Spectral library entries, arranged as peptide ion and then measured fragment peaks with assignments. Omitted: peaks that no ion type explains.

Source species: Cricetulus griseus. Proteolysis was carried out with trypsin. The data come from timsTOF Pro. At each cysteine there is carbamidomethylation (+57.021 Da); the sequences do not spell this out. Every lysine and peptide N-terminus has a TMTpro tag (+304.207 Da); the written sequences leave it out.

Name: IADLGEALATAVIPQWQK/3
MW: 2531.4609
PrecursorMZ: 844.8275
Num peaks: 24
159.093 109 immonium W
187.073 172 int. AD
339.201 27 int. IPQ
451.319 117 y1
487.276 35 y5-NH3++
562.355 28 y2-NH3
579.374 101 y2
604.361 158 b3
717.445 167 b4
748.433 28 y3-NH3
765.454 285 y3
774.467 311 b5
893.518 60 y4
903.509 584 b6
956.536 34 b7-H2O
973.547 33 y5-NH3
974.549 999 b7
990.568 963 y5
1087.632 407 b8
1103.653 65 y6
1158.668 296 b9
1241.701 227 b10-H2O
1259.710 150 b10
1312.740 317 b11-H2O
Confidence: 0.99